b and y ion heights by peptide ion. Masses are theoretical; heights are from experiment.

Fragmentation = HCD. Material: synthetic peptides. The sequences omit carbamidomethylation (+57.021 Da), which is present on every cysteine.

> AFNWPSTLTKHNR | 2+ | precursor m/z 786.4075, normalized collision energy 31
175.119	11	y1
219.113	15	b2
289.162	3	y2
333.156	36	b3
426.221	9	y3
519.235	7	b4
527.294	24	y9^2
554.316	4	y4
620.333	13	y10^2
655.363	9	y5
677.355	7	y11^2
869.495	4	y7
956.527	11	y8
1053.580	100	y9
1239.659	6	y10
1353.702	5	y11

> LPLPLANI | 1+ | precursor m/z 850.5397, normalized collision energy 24
211.144	3	b2
317.182	2	y3
324.228	3	b3
421.281	4	b4
527.319	100	y5
534.365	11	b5
605.402	26	b6
640.403	11	y6
719.445	15	b7
737.456	11	y7

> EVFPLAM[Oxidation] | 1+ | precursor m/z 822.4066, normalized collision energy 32
166.053	7	y1
229.118	11	b2
237.090	48	y2
350.174	6	y3
376.187	6	b3
447.227	100	y4
473.239	6	b4
594.296	20	y5
657.361	3	b6

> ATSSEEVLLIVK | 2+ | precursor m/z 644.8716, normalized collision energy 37
147.113	74	y1
173.092	88	b2
246.181	100	y2
260.124	2	b3
359.265	69	y3
472.349	71	y4
585.433	66	y5
605.241	5	b6
684.502	49	y6
813.544	53	y7
817.394	2	b8
942.587	28	y8
1029.619	33	y9
1116.651	31	y10

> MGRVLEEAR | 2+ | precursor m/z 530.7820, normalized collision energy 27
175.119	17	y1
246.156	100	y2
345.170	7	b3
375.199	14	y3
408.208	2	b7^2
444.239	3	b4
465.262	2	y8^2
504.241	2	y4
557.323	2	b5
617.325	10	y5
686.365	15	b6
716.394	14	y6
815.408	84	b7
886.445	14	b8

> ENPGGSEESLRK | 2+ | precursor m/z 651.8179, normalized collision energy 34
147.113	2	y1
244.093	8	b2
303.214	2	y2
416.298	2	y3
453.238	3	y8^2
481.749	6	y9^2
503.330	7	y4
530.275	100	y10^2
587.297	2	y11^2
632.373	10	y5
761.415	6	y6
848.447	7	y7
905.469	14	y8
962.490	26	y9
1059.543	30	y10

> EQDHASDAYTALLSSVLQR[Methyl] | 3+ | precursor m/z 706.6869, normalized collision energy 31
189.135	10	y1
317.193	10	y2
408.751	1	y7^2
430.277	20	y3
509.199	5	b9^2
529.346	15	y4
559.723	14	b10^2
581.231	7	b5
595.241	17	b11^2
616.378	38	y5
651.784	8	b12^2
703.410	100	y6
783.290	2	b7
816.494	56	y7
854.328	16	b8
929.578	22	y8
1000.615	9	y9
1017.391	12	b9
1118.438	5	b10
1189.476	23	b11
1302.560	13	b12

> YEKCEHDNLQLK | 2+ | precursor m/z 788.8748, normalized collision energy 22
147.113	9	y1
260.197	20	y2
388.255	9	y3
421.208	9	b3
581.239	12	b4
615.382	30	y5
642.822	100	y10^2
659.280	21	b10^2
707.343	10	y11^2
710.281	14	b5
715.822	62	b11^2
730.409	16	y6
847.340	9	b6
867.468	18	y7
962.367	22	b7
996.511	9	y8
1156.542	32	y9
1189.494	11	b9
1284.636	7	y10
1317.553	16	b10
1430.637	8	b11

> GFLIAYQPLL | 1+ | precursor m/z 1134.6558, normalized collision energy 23
245.186	5	y2
318.181	21	b3
342.239	38	y3
431.265	20	b4
470.297	32	y4
502.302	40	b5
633.361	10	y5
665.366	58	b6
704.398	6	y6
793.424	100	b7
817.482	5	y7
890.477	10	b8
930.566	2	y8
1003.561	16	b9

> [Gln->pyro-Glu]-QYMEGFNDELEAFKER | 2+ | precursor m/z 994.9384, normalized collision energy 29
175.119	51	y1
304.162	48	y2
406.143	86	b3
432.257	50	y3
535.186	30	b4
579.325	48	y4
592.207	54	b5
625.804	25	y10^2
650.362	65	y5
699.338	41	y11^2
727.849	72	y12^2
739.276	13	b6
779.405	65	y6
792.370	41	y13^2
857.891	34	y14^2
892.489	60	y7
1021.531	49	y8
1097.388	13	b9
1136.558	55	y9
1250.601	100	y10
1397.670	27	y11
1454.691	71	y12